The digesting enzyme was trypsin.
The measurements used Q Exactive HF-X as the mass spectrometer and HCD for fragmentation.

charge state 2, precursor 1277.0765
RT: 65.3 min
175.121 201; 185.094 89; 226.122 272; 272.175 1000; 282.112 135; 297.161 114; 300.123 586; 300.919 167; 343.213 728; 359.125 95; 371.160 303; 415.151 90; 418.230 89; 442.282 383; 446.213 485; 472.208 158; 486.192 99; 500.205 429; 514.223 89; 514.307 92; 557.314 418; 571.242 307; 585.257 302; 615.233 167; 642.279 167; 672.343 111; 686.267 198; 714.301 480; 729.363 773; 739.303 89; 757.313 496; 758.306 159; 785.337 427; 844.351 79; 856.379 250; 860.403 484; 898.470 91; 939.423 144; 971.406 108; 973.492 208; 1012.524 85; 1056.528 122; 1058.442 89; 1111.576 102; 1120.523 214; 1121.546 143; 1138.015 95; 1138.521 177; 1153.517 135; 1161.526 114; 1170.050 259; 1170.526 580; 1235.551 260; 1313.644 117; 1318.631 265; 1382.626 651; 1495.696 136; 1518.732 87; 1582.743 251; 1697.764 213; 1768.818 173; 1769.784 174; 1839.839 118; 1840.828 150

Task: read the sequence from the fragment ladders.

The precursor's neutral mass is 2552.138 Da, given m/z 1277.0765 and charge 2+.

y series, C-terminal residue first, counted from water plus a proton (19.018):
y1 175.121: +156.103 = R
y2 272.175: +97.054 = P
y3 343.213: +71.038 = A
y4 442.282: +99.069 = V
y5 557.314: +115.032 = D
y6 672.343: +115.029 = D
y7 729.363: +57.020 = G
y8 860.403: +131.040 = M
y9 973.492: +113.089 = L/I
y10 1120.523: +147.031 = M(+15.99)
y11 1235.551: +115.028 = D
y12 1382.626: +147.075 = F
y13 1495.696: +113.070 = L/I
y14 1582.743: +87.047 = S
y15 1697.764: +115.021 = D
y16 1768.818: +71.054 = A
y17 1839.839: +71.021 = A
MH+ exceeds the last y ion by 713.31, corresponding to an unresolved gap

b series, N-terminal residue first, counted from a proton (1.007):
b? 514.223: +513.216 = an unresolved gap
b? 585.257: +71.034 = A
b? 714.301: +129.044 = E
b? 785.337: +71.036 = A
b? 856.379: +71.042 = A
b? 971.406: +115.027 = D
b? 1058.442: +87.036 = S

That gives [513.216]AEAADSLFDM(+15.99)LMGDDVAPR; these steps do not settle the rest. Leu and Ile weigh the same, so both are written L.

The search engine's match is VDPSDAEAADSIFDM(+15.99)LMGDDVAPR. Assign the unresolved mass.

513.216 Da is VDPSD, whose residues add up to 513.207.
Whole peptide: calculated 2552.105 Da, measured 2552.138.

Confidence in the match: 99%
Peak identities: 175.121 = y1, 185.094 = internal PS, 272.175 = y2, 282.112 = internal DPS-H2O, 300.123 = internal DPS, 343.213 = y3, 371.160 = internal PSDA, 415.151 = internal DPSD, 442.282 = y4, 500.205 = internal PSDAE, 514.223 = b5, 557.314 = y5, 571.242 = internal PSDAEA, 585.257 = b6, 672.343 = y6, 714.301 = b7, 729.363 = y7, 785.337 = b8, 856.379 = b9, 860.403 = y8, 971.406 = b10, 973.492 = y9, 1056.528 = y10-CH4SO, 1058.442 = b11, 1120.523 = y10, 1153.517 = b12-H2O, 1161.526 = y22-NH3++, 1235.551 = y11, 1318.631 = y12-CH4SO, 1382.626 = y12, 1495.696 = y13, 1582.743 = y14, 1697.764 = y15, 1768.818 = y16, 1839.839 = y17, 1840.828 = y17 isotope